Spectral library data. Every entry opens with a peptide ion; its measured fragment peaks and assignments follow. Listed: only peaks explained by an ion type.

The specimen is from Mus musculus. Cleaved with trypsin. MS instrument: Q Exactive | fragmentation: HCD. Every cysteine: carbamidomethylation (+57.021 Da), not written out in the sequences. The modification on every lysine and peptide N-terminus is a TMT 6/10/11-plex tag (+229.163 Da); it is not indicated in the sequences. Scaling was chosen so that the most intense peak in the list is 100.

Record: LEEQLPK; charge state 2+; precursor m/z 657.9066
[101.072,3] = immonium Q
[102.055,3] = immonium E
[230.170,100] = cleaved tag
[315.260,16] = a1
[343.255,23] = b1
[376.276,31] = y1
[444.303,7] = a2
[472.298,21] = b2
[473.329,84] = y2
[573.345,6] = a3
[586.413,7] = y3
[601.340,18] = b3
[697.445,3] = y4-NH3
[701.404,7] = a4
[714.471,3] = y4
[729.399,38] = b4
[814.487,8] = a5
[842.483,19] = b5
[972.551,4] = y6
P(correct): 99%

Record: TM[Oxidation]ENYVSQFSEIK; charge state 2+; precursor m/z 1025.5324
[120.082,3] = immonium F
[136.076,4] = immonium Y
[230.170,100] = cleaved tag
[303.223,22] = a1
[331.218,29] = b1
[376.276,83] = y1
[414.256,10] = b2-CH4SO
[489.361,30] = y2
[543.298,17] = b3-CH4SO
[618.403,12] = y3
[657.340,25] = b4-CH4SO
[705.436,19] = y4
[820.405,27] = b5-CH4SO
[852.503,12] = y5
[884.403,7] = b5
[919.472,22] = b6-CH4SO
[980.563,7] = y6
[993.532,30] = p-CH4SO^2+
[994.035,52] = p-CH4SO^2+ iso1
[1006.509,4] = b7-CH4SO
[1067.597,14] = y7
[1443.766,3] = y10
[1497.699,3] = b11-CH4SO
P(correct): 99%

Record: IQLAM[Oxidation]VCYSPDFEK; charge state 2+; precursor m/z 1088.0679
[120.081,1] = immonium F
[133.043,1] = immonium C(cam)
[136.076,1] = immonium Y
[213.087,2] = int PD
[230.170,100] = cleaved tag
[313.187,1] = int QLA
[315.260,25] = a1
[343.254,41] = b1
[376.276,34] = y1
[443.318,8] = a2
[471.313,60] = b2
[487.307,2] = y2-H2O
[505.319,8] = y2
[556.403,12] = a3
[584.397,28] = b3
[627.439,4] = a4
[652.387,35] = y3
[655.435,30] = b4
[738.471,18] = b5-CH4SO
[767.409,2] = y4
[802.471,5] = b5
[837.540,7] = b6-CH4SO
[864.466,22] = y5
[901.541,2] = b6
[951.500,9] = y6
[997.571,4] = b7-CH4SO
[998.570,4] = b7-CH4SO iso1
[1056.066,5] = p-CH4SO^2+
[1056.568,12] = p-CH4SO^2+ iso1
[1114.564,3] = y7
[1160.639,1] = b8-CH4SO
[1247.667,2] = b9-CH4SO
[1274.599,3] = y8
[1275.599,4] = y8 iso1
[1373.659,2] = y9
[1456.703,3] = y10-CH4SO
[1457.700,3] = y10-CH4SO iso1
[1527.741,2] = y11-CH4SO
[1528.736,3] = y11-CH4SO iso1
P(correct): 99%

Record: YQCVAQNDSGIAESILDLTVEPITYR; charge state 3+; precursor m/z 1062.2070
[136.076,5] = immonium Y
[158.092,5] = y1-NH3
[173.129,13] = int SI-CO
[175.119,27] = y1
[183.149,7] = int PI-CO
[200.103,7] = int AQ
[201.087,11] = int AE
[201.123,13] = int SI
[211.144,6] = int PI
[229.118,4] = int LD
[230.077,5] = int ND
[230.170,9] = cleaved tag
[237.123,9] = int TY-CO
[265.118,5] = int TY
[270.108,11] = int AES-H2O
[288.119,4] = int AES
[294.181,5] = int PIT-H2O
[312.191,6] = int PIT
[321.156,4] = y2-NH3
[338.182,12] = y2
[342.202,4] = int ILD
[358.135,5] = int QND
[393.232,9] = b1
[429.172,6] = int AQND
[439.229,21] = y3
[521.292,14] = b2
[632.339,5] = y5-NH3
[649.366,100] = y5
[653.327,5] = a3
[681.322,24] = b3
[752.396,10] = a4
[760.399,8] = y6-H2O
[778.408,27] = y6
[780.390,47] = b4
[851.427,41] = b5
[877.478,20] = y7
[978.526,15] = y8
[979.481,22] = b6
[1091.610,6] = y9
[1093.524,5] = b7
[1206.638,6] = y10
[1319.723,5] = y11
[1352.608,10] = b10
P(correct): 99%

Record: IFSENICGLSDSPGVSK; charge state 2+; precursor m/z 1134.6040
[120.081,4] = immonium F
[155.081,2] = int PG
[230.170,100] = cleaved tag
[244.094,1] = int EN
[315.260,22] = a1
[341.181,1] = int SPGV
[343.254,30] = b1
[376.276,22] = y1
[445.297,1] = y2-H2O
[462.329,5] = a2
[463.307,29] = y2
[490.323,14] = b2
[549.361,2] = a3
[559.345,1] = b3-H2O
[562.377,5] = y3
[577.355,11] = b3
[619.399,6] = y4
[678.406,5] = a4
[688.388,2] = b4-H2O
[706.399,13] = b4
[716.451,28] = y5
[785.473,2] = y6-H2O
[792.443,3] = a5
[803.415,1] = b5-NH3
[803.483,24] = y6
[820.440,24] = b5
[905.529,4] = a6
[918.508,3] = y7
[933.526,8] = b6
[1005.542,5] = y8
[1093.553,4] = b7
[1125.601,1] = p-H2O^2+
[1150.573,3] = b8
[1175.643,3] = y10
[1263.650,3] = b9
[1335.675,2] = y11
[1465.708,3] = b11
[1466.715,4] = b11 iso1
P(correct): 99%